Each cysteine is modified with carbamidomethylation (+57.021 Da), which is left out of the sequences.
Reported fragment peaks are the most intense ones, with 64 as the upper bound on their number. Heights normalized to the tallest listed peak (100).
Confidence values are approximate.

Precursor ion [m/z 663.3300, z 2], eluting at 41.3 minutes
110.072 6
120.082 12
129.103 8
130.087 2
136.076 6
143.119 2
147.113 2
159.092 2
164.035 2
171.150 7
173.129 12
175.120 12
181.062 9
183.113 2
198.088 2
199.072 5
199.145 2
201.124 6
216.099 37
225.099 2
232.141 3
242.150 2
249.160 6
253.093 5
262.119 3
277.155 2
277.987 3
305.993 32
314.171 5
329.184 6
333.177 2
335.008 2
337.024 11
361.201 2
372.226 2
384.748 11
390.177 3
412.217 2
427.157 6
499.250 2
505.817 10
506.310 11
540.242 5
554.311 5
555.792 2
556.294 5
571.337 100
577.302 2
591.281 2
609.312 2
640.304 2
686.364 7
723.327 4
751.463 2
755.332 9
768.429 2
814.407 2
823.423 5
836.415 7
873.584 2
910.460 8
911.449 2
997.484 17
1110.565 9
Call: SQLSSHDPLWR
Conf.: highly likely
Next best: none close
Elemental formula: C58H88N18O18
Theoretical neutral mass: 1324.6524 Da
Observed mass: 1324.645 Da
Residues whose order the peaks leave open: S1-Q2, P8-L9
Annotation: imm(H) (110.072), imm(W) (159.092), LS-CO internal (173.129), y1 (175.120), LS-H2O internal (183.113), b2-H2O (198.088), b2-NH3 (199.072), LS internal (201.124), b2 (216.099), SH internal (225.099), QL internal (242.150), HD internal (253.093), b3 (329.184), y2 (361.201), y6++ (412.217), SSHD internal (427.157), y8++ (499.250), y4-NH3 (554.311), y9++ (555.792), y4 (571.337), b6 (640.304), y5 (686.364), b7 (755.332), y6 (823.423), y7 (910.460), y8 (997.484), y9 (1110.565)

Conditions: The material is from Homo sapiens. Fragment ions were generated by HCD.